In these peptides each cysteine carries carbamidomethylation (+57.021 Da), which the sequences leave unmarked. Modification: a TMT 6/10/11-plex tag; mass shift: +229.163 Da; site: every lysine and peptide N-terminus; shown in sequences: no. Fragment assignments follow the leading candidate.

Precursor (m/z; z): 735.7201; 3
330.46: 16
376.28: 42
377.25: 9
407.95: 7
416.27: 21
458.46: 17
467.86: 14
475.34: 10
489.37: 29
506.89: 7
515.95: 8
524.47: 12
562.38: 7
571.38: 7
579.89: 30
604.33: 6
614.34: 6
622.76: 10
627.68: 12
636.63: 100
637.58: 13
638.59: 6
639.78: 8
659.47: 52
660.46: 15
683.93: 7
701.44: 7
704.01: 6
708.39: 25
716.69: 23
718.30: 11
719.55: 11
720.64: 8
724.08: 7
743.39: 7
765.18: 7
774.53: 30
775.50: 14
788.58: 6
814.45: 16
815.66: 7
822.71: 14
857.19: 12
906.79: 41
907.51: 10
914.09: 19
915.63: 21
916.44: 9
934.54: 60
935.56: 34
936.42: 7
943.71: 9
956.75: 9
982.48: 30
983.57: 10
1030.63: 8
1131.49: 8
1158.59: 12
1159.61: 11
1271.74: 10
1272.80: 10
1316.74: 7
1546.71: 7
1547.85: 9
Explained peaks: 376.28 = y1 +K; 475.34 = y2 +V; 562.38 = y3 +S; 659.47 = y4 +P; 330.46 = y4²⁺; 774.53 = y5 +D; 934.54 = y6 +C; 467.86 = y6²⁺; 524.47 = y7²⁺ +I; 416.27 = b2 +SV; 614.34 = b4 +PT; 743.39 = b5 +E; 814.45 = b6 +A; 515.95 = b8²⁺ +TD; 1158.59 = b9 +Q; 579.89 = b9²⁺; 1271.74 = b10 +I; 636.63 = b10²⁺; 716.69 = b11²⁺ +C; 1546.71 = b12 +D; 822.71 = b13²⁺ +P; 506.89 = b8-H2O²⁺; 857.19 = b14-H2O²⁺; 906.79 = b15-H2O²⁺; 458.46 = b7²⁺ or y2-NH3; 915.63 = b7 or b15²⁺; 377.25 = y1 iso1; 660.46 = y4 iso1; 775.50 = y5 iso1; 935.56 = y6 iso1; 1159.61 = b9 iso1; 1272.80 = b10 iso1
Peptide call: SVPTEATDQICDPSVK
Estimated confidence: secure, 99%
Modified residues: only the fixed ones
Molecular formula: C88[13C]8H159N21[15N]2O33S
Error: -0.7 ppm
Share of listed intensity explained: 67%
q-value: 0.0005
Source protein: Sodium channel protein type 7 subunit alpha (Scn7a, B1AYL1)
Protein positions: 771-786
Organism: Mus musculus
Residues whose order the peaks leave open: S1-V2, P3-T4, T7-D8

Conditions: This one is from Mus musculus. Whole eyes minus lens; reduction, alkylation, ethanol-chloroform precipitation, trypsin digestion, TMT11 labelling, pooled, high-pH reversed-phase fractionation into 12 fractions, SPS-MS3 on Orbitrap Fusion Lumos. Enzymatic digestion was performed using trypsin. Recorded with CID fragmentation (instrument: Orbitrap Fusion Lumos). Fragment tolerance: 0.5 m/z.